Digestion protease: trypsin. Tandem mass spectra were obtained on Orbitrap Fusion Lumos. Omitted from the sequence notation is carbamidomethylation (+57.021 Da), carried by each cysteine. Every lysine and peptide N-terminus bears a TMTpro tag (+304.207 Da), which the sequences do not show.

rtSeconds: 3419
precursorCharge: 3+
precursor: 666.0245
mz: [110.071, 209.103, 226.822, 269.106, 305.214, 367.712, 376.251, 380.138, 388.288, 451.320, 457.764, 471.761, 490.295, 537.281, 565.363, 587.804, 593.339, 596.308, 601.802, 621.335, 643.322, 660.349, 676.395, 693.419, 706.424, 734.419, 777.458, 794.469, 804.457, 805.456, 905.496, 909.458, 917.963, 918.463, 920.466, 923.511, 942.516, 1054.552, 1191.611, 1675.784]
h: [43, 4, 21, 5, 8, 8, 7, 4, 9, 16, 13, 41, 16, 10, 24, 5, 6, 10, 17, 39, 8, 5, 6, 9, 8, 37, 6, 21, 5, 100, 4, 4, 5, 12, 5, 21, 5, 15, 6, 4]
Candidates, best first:
* ANMLAHMETQNK, probability 0.99
Molecular formula: C72[13C]14H144N20[15N]4O25S2
Cleavages seen: 11 of 11
Observed mass: 1995.052 Da
Peak assignments:
  451.320 y1 +K
  565.363 y2 +N
  693.419 y3 +Q
  794.469 y4 +T
  923.511 y5 +E
  1054.552 y6 +M
  1191.611 y7 +H
  596.308 y7(2+)
  376.251 b1 +A
  490.295 b2 +N
  621.335 b3 +M
  734.419 b4 +L
  805.456 b5 +A
  942.516 b6 +H
  471.761 b6(2+)
  537.281 b7(2+) +M
  601.802 b8(2+) +E
  676.395 y3-NH3
  905.496 y5-H2O
  643.322 b9-H2O(2+)
  593.339 a3
  706.424 a4
  777.458 a5
  660.349 precursor-NH3(3+)
  209.103 int. AH
  269.106 int. HM
  110.071 imm(H)
  305.214 tag ion